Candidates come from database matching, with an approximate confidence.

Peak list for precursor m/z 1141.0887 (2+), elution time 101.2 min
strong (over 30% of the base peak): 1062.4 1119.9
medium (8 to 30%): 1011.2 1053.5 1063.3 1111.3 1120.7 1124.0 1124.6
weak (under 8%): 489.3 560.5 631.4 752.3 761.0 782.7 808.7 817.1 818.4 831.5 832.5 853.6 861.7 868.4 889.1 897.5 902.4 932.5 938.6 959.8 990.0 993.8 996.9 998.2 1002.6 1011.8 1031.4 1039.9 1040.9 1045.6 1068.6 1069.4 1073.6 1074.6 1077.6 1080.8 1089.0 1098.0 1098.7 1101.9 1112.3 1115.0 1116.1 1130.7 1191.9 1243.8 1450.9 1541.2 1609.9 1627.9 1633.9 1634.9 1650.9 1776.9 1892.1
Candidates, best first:
#1 [+43.0058]-DLRLISC[+57.0215]HLGNGASIAAVEGGK: 0.85
#2 another sequence or form: 0.15
Molecular formula: C95H161N31O32S
Monoisotopic mass: 2280.1645 Da
Error: -0.7 ppm
Cleavages seen: 12 of 21
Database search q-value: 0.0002
Source protein: Acetate kinase (ackA, P37877)
Residues: 199-220
Taxon: Bacillus subtilis
Marked peaks:
* 489.3 = y(5)
* 560.5 = y(6) +A
* 631.4 = y(7) +A
* 831.5 = y(9) +SI
* 902.4 = y(10) +A
* 1073.6 = y(12) +NG
* 1130.7 = y(13) +G
* 1243.8 = y(14) +L
* 1627.9 = y(17) +SC[+57.0215]H
* 1062.4 = y(21)++
* 1450.9 = b(13)
* 1650.9 = b(15) +SI
* 1892.1 = b(18) +AAV
* 1011.2 = b(19)++ +E
* 1609.9 = y(17)-H2O
* 1633.9 = b(15)-NH3
* 1053.5 = y(21)-H2O++ or y(21)-NH3++
* 832.5 = y(9) M+1
* 1634.9 = b(15)-NH3 M+1

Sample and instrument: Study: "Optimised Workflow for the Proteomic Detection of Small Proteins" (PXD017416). Material from Bacillus subtilis subsp. subtilis str. 168 was analysed. Cells sonicated; optional small-protein enrichment on 8.5 nm pore styrene-divinylbenzene resin; TCEP/iodoacetamide; digestion with trypsin, Lys-C or Arg-C (RapiGest in main experiment); C18 tips; nanoLC C18 20 cm; top20 CID on Orbitrap Elite or top10 HCD on Q Exactive. Sample conditions: strain: 168 trp+; material: cells; extract: Lys-C digest; method: LTQ Orbitrap Elite, CID. Digested with trypsin. Tandem mass spectra were obtained by CID. Fragment tolerance: 0.5 m/z.